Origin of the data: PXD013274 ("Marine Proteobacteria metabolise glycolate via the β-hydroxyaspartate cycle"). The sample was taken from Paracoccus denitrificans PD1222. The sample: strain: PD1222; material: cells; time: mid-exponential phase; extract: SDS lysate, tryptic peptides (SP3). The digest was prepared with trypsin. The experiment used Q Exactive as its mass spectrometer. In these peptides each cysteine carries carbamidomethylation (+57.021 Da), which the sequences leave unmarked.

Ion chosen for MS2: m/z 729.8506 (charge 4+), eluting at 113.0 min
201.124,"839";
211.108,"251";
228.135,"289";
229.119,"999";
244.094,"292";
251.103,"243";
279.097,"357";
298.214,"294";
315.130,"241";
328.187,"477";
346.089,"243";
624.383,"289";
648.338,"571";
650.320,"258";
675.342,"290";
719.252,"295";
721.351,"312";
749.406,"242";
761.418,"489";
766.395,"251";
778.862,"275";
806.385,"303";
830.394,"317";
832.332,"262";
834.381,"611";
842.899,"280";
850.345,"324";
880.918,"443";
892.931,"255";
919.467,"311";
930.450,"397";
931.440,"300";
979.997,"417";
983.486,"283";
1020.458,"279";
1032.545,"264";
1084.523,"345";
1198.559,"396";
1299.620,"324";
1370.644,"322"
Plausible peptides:
* EVYDDDLVALVQDAATNTEDDHLQVK, 90%
PTMs: none
Precursor mass error: +2.1 ppm
Explained intensity: 64%
Cleavages seen: 12 of 25
Taxon: Paracoccus denitrificans
Measured neutral mass: 2915.373 Da
Residues the ladder does not order: E1-V2, Y3-L7, V8-A9, L10-V11, E19-D21, H22-K26
Fragment matches:
201.124  a2
211.108  b2-H2O
228.135  internal VQ
229.119  b2
244.094  internal QD
251.103  internal YD-CO
279.097  internal YD
315.130  internal QDA
328.187  internal DLV
346.089  internal DDD
624.383  y5
650.320  y11 2+
719.252  b6-H2O
721.351  y13 2+
778.862  y14 2+
832.332  b7-H2O
834.381  y15-NH3 2+
842.899  y15 2+
850.345  b7
983.486  y8
1020.458  b9
1084.523  y9
1198.559  y10
1299.620  y11
1370.644  y12